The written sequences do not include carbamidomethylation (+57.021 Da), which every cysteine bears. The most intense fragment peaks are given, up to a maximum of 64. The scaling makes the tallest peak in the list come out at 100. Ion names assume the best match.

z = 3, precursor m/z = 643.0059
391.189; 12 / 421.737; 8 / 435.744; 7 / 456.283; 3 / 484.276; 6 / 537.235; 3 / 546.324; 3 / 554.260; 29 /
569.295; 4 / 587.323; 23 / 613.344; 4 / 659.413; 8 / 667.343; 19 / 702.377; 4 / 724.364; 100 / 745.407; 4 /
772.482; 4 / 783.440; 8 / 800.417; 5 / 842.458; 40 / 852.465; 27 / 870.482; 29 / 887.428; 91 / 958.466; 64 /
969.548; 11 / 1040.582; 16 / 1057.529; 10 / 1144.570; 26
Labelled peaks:
391.189	y3
435.744	b8^2
456.283	int(KVEV)
537.235	y4-NH3
554.260	y4
587.323	b5
667.343	y5
724.364	y6
783.440	b7
852.465	b8-H2O
870.482	b8
887.428	y7
958.466	y8
969.548	b9
1040.582	b10
1057.529	y9
1144.570	y10
Ranking:
1) MKVEVPVSVAYGLYSER [99%]
Modifications: none
Formula: C87H139N21O26S
Calculated monoisotopic mass: 1925.9921 Da
Precursor error: +2.0 ppm
Matched intensity: 84%
Bond coverage: 9 of 16
Stretches of unproven order: M1-V5, P6-V7, S15-R17

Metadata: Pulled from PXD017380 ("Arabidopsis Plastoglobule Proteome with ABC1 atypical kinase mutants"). Sample organism: Arabidopsis thaliana. The sample: strain: Col-0; time: 2.5 weeks growth; medium: soil, 16 hour photoperiod. The peptides result from digestion with trypsin. Instrument for these spectra: Q Exactive.